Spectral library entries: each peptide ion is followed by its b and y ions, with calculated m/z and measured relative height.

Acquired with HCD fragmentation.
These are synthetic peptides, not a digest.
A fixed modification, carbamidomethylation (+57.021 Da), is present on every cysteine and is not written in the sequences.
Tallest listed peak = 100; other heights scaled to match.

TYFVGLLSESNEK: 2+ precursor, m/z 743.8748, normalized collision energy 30
147.113 2 y1
265.118 81 b2
276.155 2 y2
390.198 6 y3
403.698 1 y7(2+)
412.187 49 b3
477.230 17 y4
511.255 3 b4
538.285 1 y10(2+)
568.277 2 b5
606.273 10 y5
611.819 1 y11(2+)
681.361 4 b6
693.305 45 y6
794.445 1 b7
806.389 43 y7
919.473 17 y8
976.495 100 y9
1075.563 38 y10
1222.631 35 y11

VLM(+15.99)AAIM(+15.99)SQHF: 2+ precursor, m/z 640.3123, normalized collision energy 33
166.086 3 y1
213.160 97 b2
303.145 100 y2
360.195 69 b3
389.681 5 y6(2+)
425.200 3 y7(2+)
431.232 17 b4
518.236 49 y4
534.236 35 y9(2+)
590.778 13 y10(2+)
615.353 4 b6
665.271 69 y5
778.355 73 y6
849.392 69 y7
920.429 99 y8
1067.465 38 y9
1180.549 2 y10

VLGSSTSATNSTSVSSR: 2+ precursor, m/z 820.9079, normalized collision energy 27
175.119 6 y1
213.160 38 b2
262.151 8 y2
270.181 16 b3
349.183 40 y3
357.213 13 b4
444.245 5 b5
448.251 9 y4
535.283 20 y5
545.293 4 b6
599.289 5 y12(2+)
632.325 3 b7
636.331 21 y6
642.805 4 y13(2+)
686.321 5 y14(2+)
703.362 7 b8
714.832 34 y15(2+)
723.363 31 y7
771.374 24 y16(2+)
837.406 50 y8
918.453 3 b10
938.454 100 y9
1005.485 4 b11
1009.491 70 y10
1096.523 83 y11
1106.532 1 b12
1197.571 56 y12
1284.603 46 y13
1292.633 3 b14
1371.635 12 y14
1428.656 69 y15

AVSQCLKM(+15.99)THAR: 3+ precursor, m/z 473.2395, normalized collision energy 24
171.113 9 b2
175.119 1 y1
246.156 1 y2
258.145 1 b3
316.153 1 y5(2+)
380.200 1 y6(2+)
383.215 1 y3
436.742 1 y7(2+)
484.263 1 y4
516.758 5 y8(2+)
580.787 4 y9(2+)
624.303 100 y10(2+)
631.298 1 y5
673.837 6 y11(2+)
759.393 1 y6
1032.508 1 y8

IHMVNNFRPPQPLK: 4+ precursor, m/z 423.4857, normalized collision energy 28
147.113 37 y1
179.128 11 y3(2+)
191.599 2 b3(2+)
251.150 53 b2
260.197 17 y2
298.155 5 b5(2+)
338.176 6 b8(3+)
340.211 6 y6(2+)
357.250 100 y3
382.191 62 b3
402.878 1 b10(3+)
418.261 42 y7(2+)
428.710 1 b7(2+)
437.251 1 y11(3+)
481.259 22 b4
491.795 42 y8(2+)
506.761 18 b8(2+)
515.610 2 b13(3+)
526.617 3 y13(3+)
548.817 29 y9(2+)
555.287 8 b9(2+)
582.361 2 y5
595.302 29 b5
603.814 20 b10(2+)
605.838 6 y10(2+)
679.414 7 y6
709.345 12 b6
835.515 1 y7

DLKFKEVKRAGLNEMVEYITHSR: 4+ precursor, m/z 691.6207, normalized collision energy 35
175.119 68 y1
200.109 13 y3(2+)
229.118 20 b2
250.632 12 y4(2+)
262.151 19 y2
307.174 9 y5(2+)
357.213 9 b3
388.706 17 y6(2+)
399.210 30 y3
422.205 3 y10(3+)
453.227 10 y7(2+)
500.258 100 y4
500.628 6 b13(3+)
502.762 5 y8(2+)
504.282 16 b4
543.642 29 b14(3+)
587.322 15 b15(3+)
613.342 58 y5
620.345 11 b16(3+)
632.377 5 b5
636.875 11 b11(2+)
663.359 7 b17(3+)
668.355 4 y17(3+)
693.417 6 b12(2+)
750.438 18 b13(2+)
761.419 6 b6
776.405 60 y6
803.090 9 y20(3+)
814.960 64 b14(2+)
845.788 4 y21(3+)
880.480 44 b15(2+)
888.446 10 y15(2+)
905.448 58 y7
930.014 18 b16(2+)
994.535 26 b17(2+)
1004.516 18 y8
1076.067 7 b18(2+)

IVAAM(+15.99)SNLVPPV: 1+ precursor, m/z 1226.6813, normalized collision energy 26
213.160 1 b2
215.139 2 y2
284.197 1 b3
312.192 25 y3
355.234 1 b4
411.260 1 y4
502.269 6 b5
589.301 2 b6
703.344 37 b7
816.428 76 b8
915.497 100 b9
1012.550 2 b10

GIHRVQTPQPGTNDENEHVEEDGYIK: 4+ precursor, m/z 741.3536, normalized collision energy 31
147.113 13 y1
171.113 3 b2
260.197 9 y2
308.172 3 b3
346.204 15 b6(2+)
396.727 27 b7(2+)
445.254 14 b8(2+)
464.273 5 b4
480.282 12 y4
509.283 50 b9(2+)
545.264 3 y9(2+)
563.341 5 b5
595.309 3 y5
649.285 31 y17(3+)
691.400 15 b6
724.351 12 y6
731.328 4 y12(2+)
788.842 2 y13(2+)
792.448 32 b7
845.863 4 y14(2+)
853.394 14 y7
885.748 3 y23(3+)
896.387 6 y15(2+)
924.898 12 y16(2+)
931.434 4 y24(3+)
952.462 10 y8
973.424 100 y17(2+)
1017.559 24 b9
1085.980 5 y19(2+)
1089.521 7 y9
1332.607 3 y11
1576.676 2 y13

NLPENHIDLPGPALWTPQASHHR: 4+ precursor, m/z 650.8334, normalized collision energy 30
175.119 15 y1
228.134 23 b2
312.178 8 y2
416.712 51 y7(2+)
449.237 3 y3
467.225 22 b8(2+)
467.236 22 y8(2+)
467.578 9 y12(3+)
518.936 16 y14(3+)
536.269 10 y4
560.276 12 y9(2+)
572.293 3 b10(2+)
607.306 16 y5
616.818 9 y10(2+)
649.330 2 b12(2+)
652.336 4 y11(2+)
700.863 12 y12(2+)
729.373 17 y13(2+)
735.365 4 y6
777.900 41 y14(2+)
791.733 36 y21(3+)
832.417 100 y7
834.431 9 b15(2+)
834.442 9 y15(2+)
891.955 8 y16(2+)
933.442 42 b8
933.465 42 y8
948.497 7 y17(2+)
1046.526 7 b9
1119.544 26 y9

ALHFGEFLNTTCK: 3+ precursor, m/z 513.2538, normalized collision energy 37
147.113 17 y1
185.128 2 b2
307.143 100 y2
322.187 100 b3
328.164 3 b6(2+)
401.698 2 b7(2+)
408.191 58 y3
469.256 27 b4
509.239 47 y4
526.277 21 b5
623.282 78 y5
655.320 94 b6
736.366 11 y6
802.388 49 b7
883.434 1 y7
915.472 4 b8
1029.515 1 b9

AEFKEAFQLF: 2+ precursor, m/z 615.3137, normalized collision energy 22
166.086 58 y1
201.087 39 b2
279.170 83 y2
348.155 5 b3
407.229 10 y3
412.203 3 b7(2+)
476.232 100 b8(2+)
515.274 4 y8(2+)
532.774 38 b9(2+)
554.297 6 y4
579.795 1 y9(2+)
605.293 3 b5
625.334 1 y5
676.330 10 b6
754.377 1 y6
823.398 12 b7
882.472 3 y7
951.457 60 b8
1029.540 10 y8
1064.541 17 b9